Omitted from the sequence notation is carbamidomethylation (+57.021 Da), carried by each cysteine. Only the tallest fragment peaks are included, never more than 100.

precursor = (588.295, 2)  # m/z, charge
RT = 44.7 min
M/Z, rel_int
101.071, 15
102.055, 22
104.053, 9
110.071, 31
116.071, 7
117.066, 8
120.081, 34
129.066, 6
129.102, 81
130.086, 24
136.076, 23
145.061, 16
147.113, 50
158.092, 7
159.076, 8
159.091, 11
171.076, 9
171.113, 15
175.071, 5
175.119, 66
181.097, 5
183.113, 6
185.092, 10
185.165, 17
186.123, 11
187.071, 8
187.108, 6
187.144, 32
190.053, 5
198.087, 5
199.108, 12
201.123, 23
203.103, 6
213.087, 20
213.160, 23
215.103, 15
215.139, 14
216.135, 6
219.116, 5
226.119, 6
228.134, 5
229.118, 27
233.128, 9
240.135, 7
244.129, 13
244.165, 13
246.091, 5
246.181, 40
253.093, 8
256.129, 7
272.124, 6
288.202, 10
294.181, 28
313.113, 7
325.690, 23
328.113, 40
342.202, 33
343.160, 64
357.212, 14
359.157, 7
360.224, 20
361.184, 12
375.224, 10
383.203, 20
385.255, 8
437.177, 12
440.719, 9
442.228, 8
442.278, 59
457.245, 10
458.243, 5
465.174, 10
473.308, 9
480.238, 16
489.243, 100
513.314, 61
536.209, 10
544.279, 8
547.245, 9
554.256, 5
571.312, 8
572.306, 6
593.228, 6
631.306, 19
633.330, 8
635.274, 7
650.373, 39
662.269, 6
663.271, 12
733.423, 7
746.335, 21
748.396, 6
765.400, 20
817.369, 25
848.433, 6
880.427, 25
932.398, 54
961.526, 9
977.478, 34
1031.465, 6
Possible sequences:
#1 (+27.99)-GLPDDHAGPIR | 0.85
#2 another sequence or form | 0.15
Molecular formula: C50H78N16O17; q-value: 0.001; Species: Homo sapiens; Order not fixed by the main ion series: G1-L2
Peak annotations:
110.07 → H immonium
158.09 → y1-NH3+
171.11 → a2+
175.12 → y1+
181.10 → b2-H2O+
199.11 → b2+
226.12 → internal AGP
288.20 → y2+
325.69 → y6++
328.11 → internal PDD
383.20 → y7++
385.26 → y3+
440.72 → y8++
442.28 → y4+
465.17 → internal PDDH
480.24 → y9-H2O++
489.24 → y9++
513.31 → y5+
536.21 → internal PDDHA
593.23 → internal PDDHAG
635.27 → a6+
650.37 → y6+
663.27 → b6+
765.40 → y7+
880.43 → y8+
977.48 → y9+

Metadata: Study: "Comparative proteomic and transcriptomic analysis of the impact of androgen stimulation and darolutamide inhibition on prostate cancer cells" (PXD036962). organism=Homo sapiens. VCaP cells lysed in 5% SDS, trypsin digestion (S-trap), high-pH reverse phase fractionation into 6 fractions, 2 h nanoLC-MS/MS on Q Exactive Plus, label-free quantification with MaxQuant. The sample: strain: VCaP; material: prostate cancer cell line. Proteins were digested with trypsin. Fragmentation: HCD; instrument: Q Exactive Plus.